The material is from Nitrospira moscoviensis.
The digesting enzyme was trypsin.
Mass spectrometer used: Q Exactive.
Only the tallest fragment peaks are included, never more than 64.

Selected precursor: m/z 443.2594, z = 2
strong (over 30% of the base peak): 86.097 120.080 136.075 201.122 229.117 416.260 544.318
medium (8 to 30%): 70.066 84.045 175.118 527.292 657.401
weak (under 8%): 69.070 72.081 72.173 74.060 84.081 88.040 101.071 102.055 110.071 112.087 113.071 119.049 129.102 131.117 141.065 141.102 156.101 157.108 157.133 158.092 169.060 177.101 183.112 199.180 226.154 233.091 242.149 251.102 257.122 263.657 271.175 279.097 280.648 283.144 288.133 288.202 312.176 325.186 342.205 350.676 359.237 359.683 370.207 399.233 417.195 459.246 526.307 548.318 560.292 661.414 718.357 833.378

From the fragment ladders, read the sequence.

A neutral mass of 884.504 Da follows from the precursor at m/z 443.2594 with charge 2+.

y-ion series, C-terminus onward, starting at 19.018 (water plus a proton):
y1 175.118: +156.100 = R
y2 288.202: +113.084 = L/I
y3 359.237: +71.035 = A
y4 416.260: +57.023 = G
y5 544.318: +128.058 = Q
y6 657.401: +113.083 = L/I
Remainder from the last y ion to MH+: 228.11 = a gap (could be D + L/I, or E + V, or M + P, in either order)

For the b series, read from the N-terminus and start from a proton (1.007):
b2 229.117: +228.110 = a gap (could be D + L/I, or E + V, or M + P, in either order)
b3 342.205: +113.088 = L/I

What the steps support is (228.110 Da)LQGALR; they leave the rest open. Mass does not tell L from I, so L stands for either.

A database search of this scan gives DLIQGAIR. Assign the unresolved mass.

Gap 228.110 -> DL (228.111)
Peptide mass: 884.508 Da (calculated).

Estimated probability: 0.99
Labelled peaks: 84.045 (imm Q-NH3), 86.097 (imm L/I), 88.040 (a1+), 101.071 (imm Q), 112.087 (imm R-NH3), 157.108 (y1-H2O+), 158.092 (y1-NH3+), 175.118 (y1+), 201.122 (a2+), 229.117 (b2+), 242.149 (internal IQ), 257.122 (internal QGA), 271.175 (y2-NH3+), 288.202 (y2+), 342.205 (b3+), 359.237 (y3+), 370.207 (internal IQGA), 399.233 (y4-NH3+), 416.260 (y4+), 544.318 (y5+), 657.401 (y6+)